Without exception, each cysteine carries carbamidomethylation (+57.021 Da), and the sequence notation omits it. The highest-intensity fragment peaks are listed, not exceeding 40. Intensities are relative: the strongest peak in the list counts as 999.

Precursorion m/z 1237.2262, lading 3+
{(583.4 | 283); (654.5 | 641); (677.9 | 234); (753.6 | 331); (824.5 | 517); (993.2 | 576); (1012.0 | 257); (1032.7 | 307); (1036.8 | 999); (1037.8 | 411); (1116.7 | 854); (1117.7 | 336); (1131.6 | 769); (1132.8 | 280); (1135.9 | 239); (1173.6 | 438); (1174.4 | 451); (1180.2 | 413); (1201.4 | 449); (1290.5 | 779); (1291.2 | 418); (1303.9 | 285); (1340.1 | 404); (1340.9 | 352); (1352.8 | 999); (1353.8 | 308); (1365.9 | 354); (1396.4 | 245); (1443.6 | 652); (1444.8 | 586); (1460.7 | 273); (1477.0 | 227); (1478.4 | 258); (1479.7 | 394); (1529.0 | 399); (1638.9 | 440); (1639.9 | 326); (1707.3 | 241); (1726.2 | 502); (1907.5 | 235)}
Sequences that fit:
1. IGESEDCAGIVSFLCSPDASYVN(+0.98)GENIAVAGYSTR (80%)
2. IGESEDCAGIVSFLCSPDASYVNGEN(+0.98)IAVAGYSTR (5%)
3. something else (15%)
The fragments leave the site open.
Taxon: Homo sapiens
Ions assigned under the best match: 583.4 y5+; 654.5 y6+; 753.6 y7+; 824.5 y8+; 993.2 y19++; 1032.7 b10+; 1036.8 y20++; 1116.7 y21++; 1131.6 b11+; 1132.8 b11+ 13C; 1290.5 y24++; 1340.1 y25++; 1352.8 y13+; 1353.8 y13+ 13C; 1365.9 b13+; 1396.4 y26++; 1443.6 b27++; 1460.7 y28++; 1529.0 b29++; 1638.9 b15+; 1639.9 b15+ 13C

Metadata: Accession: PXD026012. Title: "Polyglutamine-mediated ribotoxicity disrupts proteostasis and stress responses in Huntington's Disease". Species in the dataset: Homo sapiens and Mus musculus. Sample details: method: CID, ion trap MS/MS peak list (MaxQuant). The protein sample was treated with trypsin for digestion. Fragment tolerance: 0.5 m/z.